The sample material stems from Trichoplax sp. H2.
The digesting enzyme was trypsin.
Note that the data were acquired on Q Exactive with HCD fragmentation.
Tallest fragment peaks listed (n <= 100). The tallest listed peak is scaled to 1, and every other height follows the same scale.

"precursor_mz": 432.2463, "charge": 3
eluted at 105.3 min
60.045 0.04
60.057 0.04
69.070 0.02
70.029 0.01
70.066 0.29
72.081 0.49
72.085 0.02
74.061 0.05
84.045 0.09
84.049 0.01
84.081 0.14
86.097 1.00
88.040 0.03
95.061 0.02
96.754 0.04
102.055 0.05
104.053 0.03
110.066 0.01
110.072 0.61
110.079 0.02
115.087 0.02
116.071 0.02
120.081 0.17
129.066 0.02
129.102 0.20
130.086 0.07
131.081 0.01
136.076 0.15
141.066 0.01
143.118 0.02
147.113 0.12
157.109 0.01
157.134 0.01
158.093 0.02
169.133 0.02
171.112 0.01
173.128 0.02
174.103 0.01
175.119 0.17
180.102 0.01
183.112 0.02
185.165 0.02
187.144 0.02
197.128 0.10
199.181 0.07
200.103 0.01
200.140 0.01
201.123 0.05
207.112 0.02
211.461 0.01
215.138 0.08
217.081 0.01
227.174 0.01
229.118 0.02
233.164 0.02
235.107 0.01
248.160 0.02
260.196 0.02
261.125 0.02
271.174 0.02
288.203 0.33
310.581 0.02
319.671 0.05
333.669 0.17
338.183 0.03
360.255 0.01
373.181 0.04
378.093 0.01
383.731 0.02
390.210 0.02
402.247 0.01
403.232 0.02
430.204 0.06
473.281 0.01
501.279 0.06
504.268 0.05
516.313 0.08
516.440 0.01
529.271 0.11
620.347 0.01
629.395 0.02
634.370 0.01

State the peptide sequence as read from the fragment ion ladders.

The precursor has m/z 432.2463 and charge 3+, which gives a neutral mass of 1293.717 Da.

y-ion series, C-terminus onward, starting at 19.018 (water plus a proton):
y1 175.119: +156.101 = R
y2 288.203: +113.084 = L/I
y3 403.232: +115.029 = D
y4 516.313: +113.081 = L/I
y5 629.395: +113.082 = L/I
From: last y ion; to: whole peptide (MH+); difference: 665.33 = a gap, left open

The b series is read from the N-terminus and starts from a proton (1.007):
b? 373.181: +372.174 = perhaps W + W
b? 430.204: +57.023 = G
b? 529.271: +99.067 = V

b 529.271 plus y 629.395 differs from the neutral mass plus two protons by 137.07 = H

So far the sequence reads {372.174}GVHLLDLR, with masses in place of the unread parts. Each L may be isoleucine.

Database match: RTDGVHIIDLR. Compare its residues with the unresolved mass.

RTD accounts for the 372.174 gap (calc. 372.176).
The peptide's calculated mass is 1293.715 Da.

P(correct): 99%
Matched peaks:
V immonium	72.081
T immonium	74.061
L/I immonium	86.097
D immonium	88.040
H immonium	110.072
y1-18	157.109
y1-17	158.093
y1	175.119
int II-28	199.181
int ID-28	201.123
int TD	217.081
int II	227.174
int ID	229.118
y2-17	271.174
y2	288.203
b6^2+	333.669
b3	373.181
y6^2+	383.731
b7^2+	390.210
y3	403.232
b4	430.204
a5	501.279
b9^2+	504.268
y4	516.313
b5	529.271
y5	629.395